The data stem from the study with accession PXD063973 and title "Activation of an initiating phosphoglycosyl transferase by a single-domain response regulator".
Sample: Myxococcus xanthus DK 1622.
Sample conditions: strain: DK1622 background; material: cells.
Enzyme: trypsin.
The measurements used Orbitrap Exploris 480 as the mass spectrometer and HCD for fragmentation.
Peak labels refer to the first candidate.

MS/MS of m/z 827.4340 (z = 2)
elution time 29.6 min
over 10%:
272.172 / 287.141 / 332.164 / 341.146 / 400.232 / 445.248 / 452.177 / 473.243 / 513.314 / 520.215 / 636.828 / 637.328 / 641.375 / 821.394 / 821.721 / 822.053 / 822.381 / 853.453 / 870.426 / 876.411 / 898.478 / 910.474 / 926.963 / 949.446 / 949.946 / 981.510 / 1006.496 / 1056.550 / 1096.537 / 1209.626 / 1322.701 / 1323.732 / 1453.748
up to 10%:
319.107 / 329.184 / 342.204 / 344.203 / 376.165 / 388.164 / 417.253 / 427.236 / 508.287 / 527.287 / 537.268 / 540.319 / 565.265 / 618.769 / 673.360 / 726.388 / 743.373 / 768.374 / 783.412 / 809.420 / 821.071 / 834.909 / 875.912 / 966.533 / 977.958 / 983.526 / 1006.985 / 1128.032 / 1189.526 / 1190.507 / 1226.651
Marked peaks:
| m/z | ion |
|---|---|
| 272.172 | y2 +PR |
| 400.232 | y4 +GA |
| 513.314 | y5 +L |
| 641.375 | y6 +Q |
| 853.453 | y8 +PD |
| 910.474 | y9 +G |
| 981.510 | y10 +A |
| 1096.537 | y11 +D |
| 1209.626 | y12 +L |
| 1322.701 | y13 +L |
| 1453.748 | y14 +M |
| 332.164 | b3 +TVM |
| 445.248 | b4 +L |
| 673.360 | b6 +LD |
| 898.478 | b9 +AGP |
| 540.319 | b5-H2O |
| 726.388 | b7-H2O |
| 783.412 | b8-H2O |
| 417.253 | a4 |
| 341.146 | int(PDQ) |
| 342.204 | int(LLD) |
| 344.203 | int(VML) |
| 473.243 | int(MLLD) |
Proposed peptide: TVMLLDAGPDQLGAPR, 0.99
PTMs: none; Mass error: -1.3 ppm; Protein's organism: Myxococcus xanthus; Measured neutral mass: 1652.853 Da; Stretches of unproven order: T1-V2, G13-A14, P15-R16